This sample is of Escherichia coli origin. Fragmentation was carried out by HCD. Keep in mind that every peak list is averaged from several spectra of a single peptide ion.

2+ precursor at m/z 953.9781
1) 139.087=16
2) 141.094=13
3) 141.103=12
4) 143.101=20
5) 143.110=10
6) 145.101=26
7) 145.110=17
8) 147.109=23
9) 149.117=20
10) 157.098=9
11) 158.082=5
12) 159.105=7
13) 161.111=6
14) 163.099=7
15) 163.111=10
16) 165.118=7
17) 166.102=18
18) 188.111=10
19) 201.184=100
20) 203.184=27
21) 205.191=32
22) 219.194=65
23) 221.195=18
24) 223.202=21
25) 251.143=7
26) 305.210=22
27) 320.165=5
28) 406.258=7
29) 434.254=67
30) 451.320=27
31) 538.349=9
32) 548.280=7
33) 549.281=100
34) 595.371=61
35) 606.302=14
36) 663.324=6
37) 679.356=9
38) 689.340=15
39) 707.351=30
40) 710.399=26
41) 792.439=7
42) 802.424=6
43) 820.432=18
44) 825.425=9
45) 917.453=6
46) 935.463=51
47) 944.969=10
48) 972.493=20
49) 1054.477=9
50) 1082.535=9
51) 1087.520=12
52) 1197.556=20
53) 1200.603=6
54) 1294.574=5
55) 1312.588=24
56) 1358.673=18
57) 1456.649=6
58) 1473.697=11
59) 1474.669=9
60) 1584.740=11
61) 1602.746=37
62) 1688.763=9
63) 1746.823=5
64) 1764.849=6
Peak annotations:
451.32 y1
538.35 y2
595.37 y3
710.40 y4
825.43 y5
972.49 y6
1087.52 y7
1200.60 y8
1358.67 y10
1473.70 y11
434.25 b1
549.28 b2
606.30 b3
707.35 b4
820.43 b5
935.46 b6
1082.54 b7
1197.56 b8
1312.59 b9
1456.65 b11
689.34 b4-H2O
802.42 b5-H2O
917.45 b6-H2O
1294.57 b9-H2O
406.26 a1
679.36 a4
792.44 a5
944.97 parent-H2O^2
305.21 cleaved tag
Plausible peptides: {"[+304.2054]-EDGTIDFDDGSK[+304.2054]": "99%"}
Formula: C67[13C]14H127N19[15N]2O31
Share of listed intensity explained: 51%
From protein: Phosphoenolpyruvate carboxykinase (ATP) (pckA, P22259)
Residues: 317-328
Organism: Escherichia coli